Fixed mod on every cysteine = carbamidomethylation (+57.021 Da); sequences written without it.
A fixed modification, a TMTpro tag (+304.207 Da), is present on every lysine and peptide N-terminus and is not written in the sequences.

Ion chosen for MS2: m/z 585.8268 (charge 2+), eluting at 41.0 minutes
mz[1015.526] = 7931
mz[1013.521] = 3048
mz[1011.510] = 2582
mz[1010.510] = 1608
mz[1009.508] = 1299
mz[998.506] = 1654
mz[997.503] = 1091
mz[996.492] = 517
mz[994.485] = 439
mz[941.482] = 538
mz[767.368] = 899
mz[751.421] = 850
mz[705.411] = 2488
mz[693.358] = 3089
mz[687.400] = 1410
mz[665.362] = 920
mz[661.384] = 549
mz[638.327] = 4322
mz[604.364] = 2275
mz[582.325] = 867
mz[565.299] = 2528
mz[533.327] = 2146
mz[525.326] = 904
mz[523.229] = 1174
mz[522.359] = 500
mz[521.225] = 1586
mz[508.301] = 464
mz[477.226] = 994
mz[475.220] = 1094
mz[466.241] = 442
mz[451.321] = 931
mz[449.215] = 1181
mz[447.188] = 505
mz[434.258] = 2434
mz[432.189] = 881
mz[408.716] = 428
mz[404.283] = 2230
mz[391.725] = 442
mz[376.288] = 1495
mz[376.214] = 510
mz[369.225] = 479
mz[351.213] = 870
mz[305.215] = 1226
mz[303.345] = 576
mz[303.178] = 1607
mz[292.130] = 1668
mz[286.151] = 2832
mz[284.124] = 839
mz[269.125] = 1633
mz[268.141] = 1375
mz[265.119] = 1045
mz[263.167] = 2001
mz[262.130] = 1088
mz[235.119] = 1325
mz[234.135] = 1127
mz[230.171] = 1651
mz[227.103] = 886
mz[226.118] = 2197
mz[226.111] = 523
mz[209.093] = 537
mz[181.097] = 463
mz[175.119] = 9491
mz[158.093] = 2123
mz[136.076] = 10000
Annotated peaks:
| m/z | ion |
|---|---|
| 136.076 | imm. Y |
| 158.093 | y1-17 |
| 175.119 | y1 |
| 265.119 | int TY |
| 286.151 | y2-17 |
| 292.130 | int YQ |
| 303.178 | y2 |
| 305.215 | whole tag |
| 376.288 | a1 |
| 404.283 | b1 |
| 449.215 | y3-17 |
| 466.241 | y3 |
| 533.327 | b2 |
| 604.364 | b3 |
| 638.327 | y5 |
| 687.400 | b4-18 |
| 705.411 | b4 |
| 767.368 | y6 |
Rank 1: VEATYQR (0.99)
Modifications: only the fixed ones
Molecular formula: C45[13C]7H84N12[15N]2O16
Monoisotopic mass: 1169.6365 Da
Bonds covered: 6 of 6
Protein's organism: Rattus norvegicus
Residues whose order the peaks leave open: none

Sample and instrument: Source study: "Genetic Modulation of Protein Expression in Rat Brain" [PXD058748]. This one is from Rattus norvegicus. Sample conditions: material: whole brain. The protease here was trypsin. Note that the data were acquired on Orbitrap Fusion with HCD fragmentation.